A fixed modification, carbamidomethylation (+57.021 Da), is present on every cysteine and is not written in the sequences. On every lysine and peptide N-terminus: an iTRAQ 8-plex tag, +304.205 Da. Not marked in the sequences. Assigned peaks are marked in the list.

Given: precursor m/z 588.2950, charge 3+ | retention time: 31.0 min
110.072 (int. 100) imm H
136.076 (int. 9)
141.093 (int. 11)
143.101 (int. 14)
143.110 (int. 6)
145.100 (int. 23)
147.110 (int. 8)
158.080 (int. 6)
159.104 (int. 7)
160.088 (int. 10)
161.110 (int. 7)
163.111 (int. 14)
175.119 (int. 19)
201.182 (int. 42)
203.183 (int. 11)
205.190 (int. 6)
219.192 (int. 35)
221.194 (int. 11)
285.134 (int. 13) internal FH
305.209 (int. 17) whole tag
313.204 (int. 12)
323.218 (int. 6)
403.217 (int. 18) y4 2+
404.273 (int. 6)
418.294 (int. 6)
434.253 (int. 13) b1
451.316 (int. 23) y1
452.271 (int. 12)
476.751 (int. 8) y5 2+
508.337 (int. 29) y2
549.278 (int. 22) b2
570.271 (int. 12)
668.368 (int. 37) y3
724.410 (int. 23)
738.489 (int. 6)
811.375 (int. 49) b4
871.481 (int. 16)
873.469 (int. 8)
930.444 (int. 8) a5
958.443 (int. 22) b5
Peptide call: EDFDFHCGK 0.99
Modified residues: only the fixed ones
Chemical formula: C64[13C]14H115N19[15N]2O23S
Explained intensity: 51%
Bonds covered: 7 of 8
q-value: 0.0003
Protein match: Putative aminopeptidase W07G4.4 (C7M84_016655, A0A3R7M2D5)
Protein positions: 337-345
Organism: Penaeus vannamei
Observed mass: 1761.863 Da
Residues whose order the peaks leave open: F3-D4

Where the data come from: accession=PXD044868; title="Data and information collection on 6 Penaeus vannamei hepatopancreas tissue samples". The origin of the sample is Penaeus vannamei. Experimental condition: material: hepatopancreas; treatment: white spot syndrome virus infection; time: 12 h post infection. Digestion: trypsin. The instrument in this experiment was Q Exactive HF.